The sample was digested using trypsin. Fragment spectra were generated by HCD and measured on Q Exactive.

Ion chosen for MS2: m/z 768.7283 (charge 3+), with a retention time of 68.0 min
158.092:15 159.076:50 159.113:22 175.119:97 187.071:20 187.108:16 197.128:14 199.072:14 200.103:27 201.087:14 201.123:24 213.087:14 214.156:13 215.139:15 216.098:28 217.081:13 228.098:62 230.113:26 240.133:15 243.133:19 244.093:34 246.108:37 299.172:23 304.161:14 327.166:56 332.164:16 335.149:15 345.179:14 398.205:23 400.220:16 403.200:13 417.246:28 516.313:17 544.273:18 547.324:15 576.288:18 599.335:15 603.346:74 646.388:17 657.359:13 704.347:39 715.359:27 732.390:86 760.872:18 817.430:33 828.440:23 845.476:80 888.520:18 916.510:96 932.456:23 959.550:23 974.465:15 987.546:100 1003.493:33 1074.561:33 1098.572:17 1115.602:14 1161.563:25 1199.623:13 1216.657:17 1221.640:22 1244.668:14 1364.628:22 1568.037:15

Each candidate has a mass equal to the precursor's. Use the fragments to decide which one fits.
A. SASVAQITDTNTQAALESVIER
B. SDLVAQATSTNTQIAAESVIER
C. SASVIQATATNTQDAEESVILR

The answer is SASVAQITDTNTQAALESVIER, option A.

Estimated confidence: 0.99
Annotated peaks: y1 = 175.119, y2 = 304.161, y3 = 417.246, y4 = 516.313, y5 = 603.346, y6 = 732.390, y7 = 845.476, y8 = 916.510, y9 = 987.546, y10 = 1115.602, y11 = 1216.657, b2 = 159.076, b3 = 246.108, b4 = 345.179, b6 = 544.273, b7 = 657.359, y1-NH3 = 158.092, y3-NH3 = 400.220, y6-NH3 = 715.359, y7-NH3 = 828.440, y10-NH3 = 1098.572, y11-NH3 = 1199.623, b3-H2O = 228.098, b4-H2O = 327.166, b5-H2O = 398.205, internal SV-CO = 159.113, internal SV = 187.108, internal IT-H2O = 197.128, internal TD-H2O = 199.072, internal AQ = 200.103, internal IT = 215.139, internal TN = 216.098, internal TD = 217.081, internal TQ = 230.113, internal LE = 243.133, internal VAQ = 299.172